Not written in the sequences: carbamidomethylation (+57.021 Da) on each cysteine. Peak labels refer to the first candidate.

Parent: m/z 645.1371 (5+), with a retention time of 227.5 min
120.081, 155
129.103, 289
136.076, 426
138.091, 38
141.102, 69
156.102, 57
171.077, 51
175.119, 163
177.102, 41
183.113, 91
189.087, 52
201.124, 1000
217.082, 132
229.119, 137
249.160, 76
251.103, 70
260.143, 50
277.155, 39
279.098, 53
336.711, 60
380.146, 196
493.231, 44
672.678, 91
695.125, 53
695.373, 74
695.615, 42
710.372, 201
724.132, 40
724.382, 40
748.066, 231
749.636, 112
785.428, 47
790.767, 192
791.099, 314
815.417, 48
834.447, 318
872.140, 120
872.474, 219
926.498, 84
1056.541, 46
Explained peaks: 201.124 = a2, 136.076 = Imm-Y, 834.447 = y21^3, 791.099 = y20^3 iso1, 748.066 = y19^3, 872.474 = y22^3 iso1, 710.372 = y18^3, 380.146 = internal-TDY, 790.767 = y20^3, 175.119 = y1, 120.081 = Imm-F, 229.119 = b2, 217.082 = internal-TD, 872.140 = y22^3, 672.678 = y17^3, 926.498 = y23^3, 249.160 = internal-YL-CO, 251.103 = internal-YS, 336.711 = y5^2, 279.098 = internal-DY, 189.087 = internal-TD-CO, 260.143 = internal-MK, 815.417 = y14^2, 1056.541 = y18-NH3^2, 493.231 = internal-LTDY, 277.155 = internal-YL
Match: DLTDYLMKILTERGYSFTTTAEREIVR
Confidence in the match: highly likely
Modifications: none
Calculated monoisotopic mass: 3220.6438 Da
Measured neutral mass: 3220.649 Da

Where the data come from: Source organism: Homo sapiens. Sample conditions: material: peripheral blood mononuclear cells; treatment: inflammatory stimulation; extract: nuclear proteins; method: Q Exactive LC-MS/MS. For digestion, trypsin was used. Fragmentation was done with HCD.